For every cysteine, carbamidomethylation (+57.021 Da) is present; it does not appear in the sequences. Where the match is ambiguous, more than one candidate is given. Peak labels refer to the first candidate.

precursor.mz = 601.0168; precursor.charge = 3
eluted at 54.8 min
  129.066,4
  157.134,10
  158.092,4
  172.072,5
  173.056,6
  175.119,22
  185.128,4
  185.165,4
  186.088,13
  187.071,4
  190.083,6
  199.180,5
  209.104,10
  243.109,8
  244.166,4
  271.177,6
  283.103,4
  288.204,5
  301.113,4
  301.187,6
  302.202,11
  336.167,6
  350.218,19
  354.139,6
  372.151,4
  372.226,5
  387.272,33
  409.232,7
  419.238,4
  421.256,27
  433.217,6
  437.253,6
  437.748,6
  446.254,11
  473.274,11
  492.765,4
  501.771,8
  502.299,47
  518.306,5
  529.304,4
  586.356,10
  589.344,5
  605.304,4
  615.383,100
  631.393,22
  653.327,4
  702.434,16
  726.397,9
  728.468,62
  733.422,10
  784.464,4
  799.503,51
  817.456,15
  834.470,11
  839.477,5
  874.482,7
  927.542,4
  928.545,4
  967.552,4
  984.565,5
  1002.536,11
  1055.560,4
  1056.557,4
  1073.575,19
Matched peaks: internal IA-CO at 157.134; y1-NH3 at 158.092; internal DG at 173.056; y1 at 175.119; internal IA at 185.128; a2 at 185.165; internal GQ at 186.088; internal AD at 187.071; internal HA at 209.104; y2-NH3 at 271.177; y2 at 288.204; internal DGQ at 301.113; b3 at 350.218; internal ADGQ at 372.151; y3 at 387.272; b8²⁺ at 409.232; internal HAPI at 419.238; b4 at 421.256; b9²⁺ at 437.748; b10-H2O²⁺ at 492.765; b10²⁺ at 501.771; y4 at 502.299; b5 at 518.306; y5 at 615.383; b6 at 631.393; b7 at 702.434; y6 at 728.468; y7 at 799.503; b8 at 817.456; b9 at 874.482; y9-NH3 at 967.552; b10 at 1002.536; b11-H2O at 1055.560; b11-NH3 at 1056.557; b11 at 1073.575
Peptide matches:
1. IVHAPIADGQAILDVLR, firm
Molecular formula: C81H137N23O23; Monoisotopic mass: 1800.0258 Da; Share of listed intensity explained: 76%; Organism: Frankia alni; Measured neutral mass: 1800.029 Da; Residues the ladder does not order: I1-H3
Another precursor seems to contribute: IGFHTLGLQTFLTAGPK (3+, m/z 601.00): y2 at 244.166; y3 at 301.187; y4 at 372.226; y5 at 473.274; y6 at 586.356; b7 at 726.397; y7 at 733.422; y8 at 834.470; b8 at 839.477

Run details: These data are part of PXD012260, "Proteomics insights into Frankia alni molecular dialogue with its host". The sample under study is from Frankia alni ACN14a. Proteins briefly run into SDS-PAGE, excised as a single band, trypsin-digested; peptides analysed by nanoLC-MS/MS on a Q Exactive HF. Experimental condition: strain: ACN14a. Digestion enzyme: trypsin.